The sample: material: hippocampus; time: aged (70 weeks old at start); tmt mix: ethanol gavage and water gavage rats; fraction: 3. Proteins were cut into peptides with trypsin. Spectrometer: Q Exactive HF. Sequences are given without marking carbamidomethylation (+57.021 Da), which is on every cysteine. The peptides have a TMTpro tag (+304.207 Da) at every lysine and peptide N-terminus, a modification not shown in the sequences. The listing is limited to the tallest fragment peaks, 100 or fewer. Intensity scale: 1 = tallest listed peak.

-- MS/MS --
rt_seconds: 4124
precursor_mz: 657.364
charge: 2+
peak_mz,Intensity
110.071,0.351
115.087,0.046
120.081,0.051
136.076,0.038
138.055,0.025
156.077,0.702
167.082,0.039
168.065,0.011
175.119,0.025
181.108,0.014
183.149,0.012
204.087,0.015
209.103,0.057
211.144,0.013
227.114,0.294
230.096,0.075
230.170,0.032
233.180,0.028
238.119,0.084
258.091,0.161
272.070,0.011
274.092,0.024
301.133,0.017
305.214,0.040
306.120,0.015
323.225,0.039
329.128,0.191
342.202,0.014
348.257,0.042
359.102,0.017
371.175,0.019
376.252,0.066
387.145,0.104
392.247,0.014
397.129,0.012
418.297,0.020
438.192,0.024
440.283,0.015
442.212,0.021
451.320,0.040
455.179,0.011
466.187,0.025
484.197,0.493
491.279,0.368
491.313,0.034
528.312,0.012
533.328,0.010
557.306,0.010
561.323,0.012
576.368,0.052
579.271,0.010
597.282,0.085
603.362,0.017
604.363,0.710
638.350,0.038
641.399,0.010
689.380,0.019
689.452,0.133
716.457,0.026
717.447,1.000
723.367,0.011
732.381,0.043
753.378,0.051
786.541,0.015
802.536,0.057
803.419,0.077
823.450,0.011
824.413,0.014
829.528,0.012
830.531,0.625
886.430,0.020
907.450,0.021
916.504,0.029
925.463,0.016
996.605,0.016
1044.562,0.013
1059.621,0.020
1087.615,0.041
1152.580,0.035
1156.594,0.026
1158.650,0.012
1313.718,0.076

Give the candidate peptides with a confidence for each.
#1 ADLILPCAH [99%]

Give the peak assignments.
110.071 is immonium H, 156.077 is y1, 183.149 is int(LP-CO), 209.103 is y2-H2O, 211.144 is int(LP), 227.114 is y2, 230.096 is int(PC-CO), 258.091 is int(PC), 305.214 is tag ion, 329.128 is int(PCA), 342.202 is int(DLI), 348.257 is a1, 371.175 is int(LPC), 376.252 is b1, 387.145 is y3, 442.212 is int(LPCA), 466.187 is y4-H2O, 484.197 is y4, 491.279 is b2, 576.368 is a3, 597.282 is y5, 604.363 is b3, 689.452 is a4, 717.447 is b4, 802.536 is a5, 823.450 is y7, 830.531 is b5, 1059.621 is a7, 1087.615 is b7, 1158.650 is b8, 1313.718 is parent

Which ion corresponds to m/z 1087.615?
The peak at m/z 1087.615 belongs to b7, i.e. the first 7 residues (ADLILPC), charge 1+.

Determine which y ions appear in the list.
y1, y2, y3, y4, y5 and y7.

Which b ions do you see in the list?
b1, b2, b3, b4, b5, b7 and b8.